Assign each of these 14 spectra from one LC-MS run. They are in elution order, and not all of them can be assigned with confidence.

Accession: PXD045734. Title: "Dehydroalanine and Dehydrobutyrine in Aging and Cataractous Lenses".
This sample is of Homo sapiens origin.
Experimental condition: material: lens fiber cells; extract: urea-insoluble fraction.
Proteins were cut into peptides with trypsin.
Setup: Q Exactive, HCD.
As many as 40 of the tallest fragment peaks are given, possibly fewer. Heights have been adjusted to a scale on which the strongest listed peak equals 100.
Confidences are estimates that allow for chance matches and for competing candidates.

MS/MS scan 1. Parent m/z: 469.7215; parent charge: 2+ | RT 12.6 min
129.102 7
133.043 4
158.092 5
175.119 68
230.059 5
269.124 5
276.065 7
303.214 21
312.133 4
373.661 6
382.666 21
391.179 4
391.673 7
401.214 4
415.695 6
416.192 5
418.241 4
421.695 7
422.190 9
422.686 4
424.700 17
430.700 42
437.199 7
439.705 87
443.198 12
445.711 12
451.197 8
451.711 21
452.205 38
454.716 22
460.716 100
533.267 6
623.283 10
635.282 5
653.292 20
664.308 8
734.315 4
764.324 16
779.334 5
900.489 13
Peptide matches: no peptide assigned

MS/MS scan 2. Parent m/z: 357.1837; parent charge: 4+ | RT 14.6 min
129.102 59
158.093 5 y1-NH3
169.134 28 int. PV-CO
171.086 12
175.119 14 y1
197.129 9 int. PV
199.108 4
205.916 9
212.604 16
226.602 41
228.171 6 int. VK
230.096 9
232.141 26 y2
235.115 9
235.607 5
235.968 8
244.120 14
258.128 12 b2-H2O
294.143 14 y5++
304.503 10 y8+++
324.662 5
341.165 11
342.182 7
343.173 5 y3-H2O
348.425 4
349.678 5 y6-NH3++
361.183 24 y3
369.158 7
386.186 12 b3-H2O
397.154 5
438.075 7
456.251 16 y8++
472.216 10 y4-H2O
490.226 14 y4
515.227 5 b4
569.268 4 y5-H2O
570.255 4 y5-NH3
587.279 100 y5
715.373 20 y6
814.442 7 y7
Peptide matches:
  M(+15.99)KQE(-18.01)PVKPEEGR (70%)

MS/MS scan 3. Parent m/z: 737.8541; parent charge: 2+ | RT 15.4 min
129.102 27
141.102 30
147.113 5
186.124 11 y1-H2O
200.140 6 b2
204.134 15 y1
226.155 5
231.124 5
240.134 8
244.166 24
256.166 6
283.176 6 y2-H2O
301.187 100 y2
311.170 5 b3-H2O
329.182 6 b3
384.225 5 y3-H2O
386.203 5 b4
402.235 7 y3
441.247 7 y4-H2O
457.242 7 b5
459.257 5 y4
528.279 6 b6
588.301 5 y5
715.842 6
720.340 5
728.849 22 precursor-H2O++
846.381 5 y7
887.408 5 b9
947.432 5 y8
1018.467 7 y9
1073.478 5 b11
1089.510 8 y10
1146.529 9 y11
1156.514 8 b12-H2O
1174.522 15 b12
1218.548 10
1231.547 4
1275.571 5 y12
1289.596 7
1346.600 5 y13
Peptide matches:
  KAEGAATEEEGTPK(+57.02) (75%)

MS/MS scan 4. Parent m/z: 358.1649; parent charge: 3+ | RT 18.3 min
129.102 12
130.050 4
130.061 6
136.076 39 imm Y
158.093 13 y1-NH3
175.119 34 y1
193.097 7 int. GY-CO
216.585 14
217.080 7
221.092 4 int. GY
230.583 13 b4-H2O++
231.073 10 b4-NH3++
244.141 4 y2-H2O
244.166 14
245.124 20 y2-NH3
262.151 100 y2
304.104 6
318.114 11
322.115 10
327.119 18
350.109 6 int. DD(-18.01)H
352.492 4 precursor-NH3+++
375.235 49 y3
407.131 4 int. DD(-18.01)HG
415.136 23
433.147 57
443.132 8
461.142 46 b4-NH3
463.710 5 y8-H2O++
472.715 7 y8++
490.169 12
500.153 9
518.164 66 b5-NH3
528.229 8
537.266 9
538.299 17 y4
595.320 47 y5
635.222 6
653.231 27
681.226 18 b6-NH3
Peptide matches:
  QDD(-18.01)HGYISR (45%)
  QD(-18.01)DHGYISR (45%)
Source protein: Alpha-crystallin A chain (CRYAA, P02489)
Location: 104-112
Protein's organism: Homo sapiens

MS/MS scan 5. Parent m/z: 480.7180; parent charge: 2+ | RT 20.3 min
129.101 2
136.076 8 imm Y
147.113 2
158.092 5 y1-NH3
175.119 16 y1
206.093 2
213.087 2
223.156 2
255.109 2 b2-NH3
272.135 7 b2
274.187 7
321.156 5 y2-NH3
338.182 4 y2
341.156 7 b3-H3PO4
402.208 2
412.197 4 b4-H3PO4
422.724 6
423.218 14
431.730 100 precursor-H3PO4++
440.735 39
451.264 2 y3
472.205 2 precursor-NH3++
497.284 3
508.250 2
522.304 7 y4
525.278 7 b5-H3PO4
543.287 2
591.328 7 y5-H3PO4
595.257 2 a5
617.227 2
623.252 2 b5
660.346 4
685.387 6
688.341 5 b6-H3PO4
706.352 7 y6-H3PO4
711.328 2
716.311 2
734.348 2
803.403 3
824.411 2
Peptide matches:
  RDS(+79.97)ALYR (99%)
Theoretical neutral mass: 959.4226 Da
Cleavages seen: 5 of 6
Source protein: Junctional adhesion molecule C (JAM3, Q9BX67)
Location: 108-114
Protein's organism: Homo sapiens

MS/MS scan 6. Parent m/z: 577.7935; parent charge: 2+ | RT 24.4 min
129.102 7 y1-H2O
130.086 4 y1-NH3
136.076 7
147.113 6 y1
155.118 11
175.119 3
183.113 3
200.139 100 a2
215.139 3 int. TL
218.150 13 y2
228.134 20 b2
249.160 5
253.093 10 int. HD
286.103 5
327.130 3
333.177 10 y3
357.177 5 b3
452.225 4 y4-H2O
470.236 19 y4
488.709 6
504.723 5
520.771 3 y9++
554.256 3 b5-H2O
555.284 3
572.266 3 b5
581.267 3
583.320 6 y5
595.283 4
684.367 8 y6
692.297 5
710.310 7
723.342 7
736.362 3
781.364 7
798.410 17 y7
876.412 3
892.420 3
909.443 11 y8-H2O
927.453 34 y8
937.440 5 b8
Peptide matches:
  (+57.02)-GLENTLHDAK (85%)
Theoretical neutral mass: 1153.5728 Da
Cleavages seen: 9 of 9
Source protein: Phakinin (BFSP2, Q13515)
Location: 344-353
Protein's organism: Homo sapiens

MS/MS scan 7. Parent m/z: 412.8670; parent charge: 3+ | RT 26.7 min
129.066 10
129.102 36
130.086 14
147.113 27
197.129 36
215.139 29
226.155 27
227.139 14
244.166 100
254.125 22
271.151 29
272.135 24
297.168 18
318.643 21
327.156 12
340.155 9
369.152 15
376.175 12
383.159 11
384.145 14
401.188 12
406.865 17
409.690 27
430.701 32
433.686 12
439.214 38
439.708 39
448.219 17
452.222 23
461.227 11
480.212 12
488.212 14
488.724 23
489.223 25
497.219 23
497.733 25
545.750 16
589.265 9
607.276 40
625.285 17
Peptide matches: not identified

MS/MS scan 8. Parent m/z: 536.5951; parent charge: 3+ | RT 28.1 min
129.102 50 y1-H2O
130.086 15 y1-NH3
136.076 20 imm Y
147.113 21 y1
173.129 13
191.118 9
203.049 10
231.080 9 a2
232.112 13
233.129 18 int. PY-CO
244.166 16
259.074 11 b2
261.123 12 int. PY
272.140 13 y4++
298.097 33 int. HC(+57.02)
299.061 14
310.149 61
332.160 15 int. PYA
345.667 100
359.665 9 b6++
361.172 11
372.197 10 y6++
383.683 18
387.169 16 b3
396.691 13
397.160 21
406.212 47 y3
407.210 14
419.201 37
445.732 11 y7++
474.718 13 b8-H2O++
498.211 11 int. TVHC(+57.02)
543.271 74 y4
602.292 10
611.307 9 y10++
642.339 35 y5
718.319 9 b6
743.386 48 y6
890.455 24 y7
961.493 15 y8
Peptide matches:
  M(+15.99)E(-18.01)KPYAFTVHC(+57.02)VK (90%)
Theoretical neutral mass: 1606.7636 Da
Cleavages seen: 9 of 12
Source protein: Ceramide kinase (CERK, Q8TCT0)
Location: 78-90
Protein's organism: Homo sapiens

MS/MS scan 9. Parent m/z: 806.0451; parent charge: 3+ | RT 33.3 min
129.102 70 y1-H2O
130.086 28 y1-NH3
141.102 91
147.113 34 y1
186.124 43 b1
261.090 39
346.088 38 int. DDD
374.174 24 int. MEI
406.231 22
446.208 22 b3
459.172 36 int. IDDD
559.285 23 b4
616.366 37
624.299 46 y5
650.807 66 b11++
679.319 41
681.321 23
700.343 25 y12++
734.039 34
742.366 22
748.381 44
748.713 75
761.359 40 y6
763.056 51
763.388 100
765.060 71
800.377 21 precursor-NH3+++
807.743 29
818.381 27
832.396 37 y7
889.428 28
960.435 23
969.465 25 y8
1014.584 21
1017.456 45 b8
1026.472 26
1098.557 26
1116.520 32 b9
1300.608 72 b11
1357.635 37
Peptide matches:
  (+57.02)-KMEIIDDDVPSFHAHGYQEK (65%)
  K(+57.02)MEIIDDDVPSFHAHGYQEK (5%)

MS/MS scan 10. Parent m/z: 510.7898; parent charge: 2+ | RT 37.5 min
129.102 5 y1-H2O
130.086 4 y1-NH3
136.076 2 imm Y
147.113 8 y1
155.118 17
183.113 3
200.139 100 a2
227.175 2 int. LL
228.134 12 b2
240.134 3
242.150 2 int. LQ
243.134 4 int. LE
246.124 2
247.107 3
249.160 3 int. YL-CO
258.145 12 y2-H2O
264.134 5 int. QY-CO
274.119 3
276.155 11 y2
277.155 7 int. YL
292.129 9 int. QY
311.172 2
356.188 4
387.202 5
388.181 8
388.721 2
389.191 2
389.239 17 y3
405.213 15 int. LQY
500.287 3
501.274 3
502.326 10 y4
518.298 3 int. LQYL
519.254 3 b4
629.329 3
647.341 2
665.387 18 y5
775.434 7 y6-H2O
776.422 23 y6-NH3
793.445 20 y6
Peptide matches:
  (+57.02)-GLQYLLEK (70%)

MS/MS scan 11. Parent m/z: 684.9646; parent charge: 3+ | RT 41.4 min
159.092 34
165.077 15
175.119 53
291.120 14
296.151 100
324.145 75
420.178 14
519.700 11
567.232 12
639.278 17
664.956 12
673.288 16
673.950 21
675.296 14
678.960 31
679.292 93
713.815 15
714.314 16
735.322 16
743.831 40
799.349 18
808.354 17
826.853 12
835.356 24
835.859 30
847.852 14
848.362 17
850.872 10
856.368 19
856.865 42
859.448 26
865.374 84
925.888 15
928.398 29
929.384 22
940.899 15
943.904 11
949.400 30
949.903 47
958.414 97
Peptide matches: unassigned

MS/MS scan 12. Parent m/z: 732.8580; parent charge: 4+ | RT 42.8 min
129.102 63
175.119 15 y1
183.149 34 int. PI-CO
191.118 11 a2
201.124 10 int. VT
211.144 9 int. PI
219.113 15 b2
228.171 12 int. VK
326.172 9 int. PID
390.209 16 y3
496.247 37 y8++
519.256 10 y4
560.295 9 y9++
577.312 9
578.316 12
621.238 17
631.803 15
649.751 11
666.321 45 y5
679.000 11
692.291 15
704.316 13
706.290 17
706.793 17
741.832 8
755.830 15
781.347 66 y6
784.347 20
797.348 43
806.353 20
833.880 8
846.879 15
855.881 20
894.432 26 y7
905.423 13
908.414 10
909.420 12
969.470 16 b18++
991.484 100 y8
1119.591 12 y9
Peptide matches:
  FAIQTDPNSNDGLVTVVKPIDFETNR with a potassium ion in place of a proton (+37.956 Da) (unlocalised) (40%)

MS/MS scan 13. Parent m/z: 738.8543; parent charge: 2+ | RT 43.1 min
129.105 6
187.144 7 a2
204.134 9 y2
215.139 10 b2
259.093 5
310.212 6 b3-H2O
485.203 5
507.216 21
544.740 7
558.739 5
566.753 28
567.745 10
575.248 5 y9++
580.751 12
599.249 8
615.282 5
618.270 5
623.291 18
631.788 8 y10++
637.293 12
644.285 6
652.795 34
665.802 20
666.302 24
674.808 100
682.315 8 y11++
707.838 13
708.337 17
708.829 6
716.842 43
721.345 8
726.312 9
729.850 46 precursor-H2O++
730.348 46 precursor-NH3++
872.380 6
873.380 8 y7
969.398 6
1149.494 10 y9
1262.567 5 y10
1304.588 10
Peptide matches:
  LTIFEQENFLGK with a calcium ion in place of two protons (+37.947 Da) (unlocalised) (40%)

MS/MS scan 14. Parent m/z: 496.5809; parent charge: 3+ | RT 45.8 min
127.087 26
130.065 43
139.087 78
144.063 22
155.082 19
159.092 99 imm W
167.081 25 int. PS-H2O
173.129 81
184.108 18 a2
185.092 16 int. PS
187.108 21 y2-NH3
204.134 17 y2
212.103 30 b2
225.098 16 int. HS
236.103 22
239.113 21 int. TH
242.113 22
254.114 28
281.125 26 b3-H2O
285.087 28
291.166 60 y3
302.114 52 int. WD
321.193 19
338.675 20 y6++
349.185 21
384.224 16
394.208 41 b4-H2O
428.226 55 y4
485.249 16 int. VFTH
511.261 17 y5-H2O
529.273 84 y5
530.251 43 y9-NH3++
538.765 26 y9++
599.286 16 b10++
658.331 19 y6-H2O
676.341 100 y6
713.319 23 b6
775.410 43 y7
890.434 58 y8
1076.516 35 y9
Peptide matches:
  (+57.02)-GPSIWDVFTHSGK (70%)